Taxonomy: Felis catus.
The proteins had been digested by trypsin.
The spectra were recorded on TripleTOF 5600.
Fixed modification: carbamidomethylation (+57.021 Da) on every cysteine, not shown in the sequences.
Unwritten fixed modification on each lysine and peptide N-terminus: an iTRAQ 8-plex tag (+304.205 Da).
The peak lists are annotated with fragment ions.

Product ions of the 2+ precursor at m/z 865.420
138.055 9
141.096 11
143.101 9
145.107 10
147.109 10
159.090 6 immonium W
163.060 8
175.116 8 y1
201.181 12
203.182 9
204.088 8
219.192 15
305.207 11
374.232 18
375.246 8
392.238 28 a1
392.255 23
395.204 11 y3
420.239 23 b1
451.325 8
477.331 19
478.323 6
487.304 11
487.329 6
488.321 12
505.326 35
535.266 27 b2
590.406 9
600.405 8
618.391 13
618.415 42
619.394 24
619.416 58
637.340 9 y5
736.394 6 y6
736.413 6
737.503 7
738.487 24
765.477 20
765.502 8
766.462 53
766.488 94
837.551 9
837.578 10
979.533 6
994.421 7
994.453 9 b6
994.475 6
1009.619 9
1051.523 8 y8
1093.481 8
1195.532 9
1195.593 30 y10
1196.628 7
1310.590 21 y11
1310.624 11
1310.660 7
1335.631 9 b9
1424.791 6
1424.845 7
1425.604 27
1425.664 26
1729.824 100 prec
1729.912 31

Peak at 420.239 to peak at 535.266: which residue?
That is a gap of 115.027, so it matches aspartate (D) (residue mass 115.027).

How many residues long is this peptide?
Its length is 12 residues.

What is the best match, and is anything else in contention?
1. DDGSWEVIEGYR, 99%

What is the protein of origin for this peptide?
Glutamate dehydrogenase 1, mitochondrial (GLUD1, A0ABI7WMV6), residues 132 to 143.

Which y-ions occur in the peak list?
y1, y3, y5, y6, y8, y10 and y11.

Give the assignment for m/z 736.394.
The ion at m/z 736.394 is y6, corresponding to the last 6 residues (VIEGYR), charge 1+.

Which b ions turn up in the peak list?
b1, b2, b6 and b9.